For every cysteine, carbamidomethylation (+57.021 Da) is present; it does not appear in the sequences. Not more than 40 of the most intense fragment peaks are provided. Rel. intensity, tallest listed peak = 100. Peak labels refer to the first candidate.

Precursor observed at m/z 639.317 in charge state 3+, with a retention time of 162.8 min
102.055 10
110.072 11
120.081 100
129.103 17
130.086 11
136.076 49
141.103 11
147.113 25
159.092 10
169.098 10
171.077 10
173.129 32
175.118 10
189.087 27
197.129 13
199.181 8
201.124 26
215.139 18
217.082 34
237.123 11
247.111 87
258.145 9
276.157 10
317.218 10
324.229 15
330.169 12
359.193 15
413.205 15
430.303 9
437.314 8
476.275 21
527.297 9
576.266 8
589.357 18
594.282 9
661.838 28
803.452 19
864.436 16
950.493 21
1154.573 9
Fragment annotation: 102.055: imm. E, 120.081: imm. F, 129.103: y1-H2O, 130.086: y1-NH3, 136.076: imm. Y, 141.103: PA-CO internal, 147.113: y1, 169.098: PA internal, 173.129: IS-CO internal, 189.087: a2, 197.129: IT-H2O internal, 201.124: IS internal, 215.139: IT internal, 217.082: b2, 258.145: y2-H2O, 276.157: y2, 330.169: b3, 413.205: b4-H2O, 476.275: y4, 576.266: b5-H2O, 589.357: y5, 594.282: b5, 661.838: y12(2+), 803.452: y7, 950.493: y8, 1154.573: y10
Hits:
#1 TDITYPAGFM[Oxidation]DVISIEK, 0.99
Chemical formula: C86H134N18O29S
Intensity explained: 71%
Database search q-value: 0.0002

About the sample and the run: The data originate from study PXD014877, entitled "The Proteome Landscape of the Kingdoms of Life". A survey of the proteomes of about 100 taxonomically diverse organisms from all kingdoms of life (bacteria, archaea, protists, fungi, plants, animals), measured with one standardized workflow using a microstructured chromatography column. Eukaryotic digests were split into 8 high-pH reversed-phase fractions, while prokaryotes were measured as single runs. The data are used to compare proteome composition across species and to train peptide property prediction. Recorded for this sample: organism: Gallus gallus; fraction: high-pH fraction 7. The sample was digested using trypsin. Instrument: Q Exactive; fragmentation: HCD.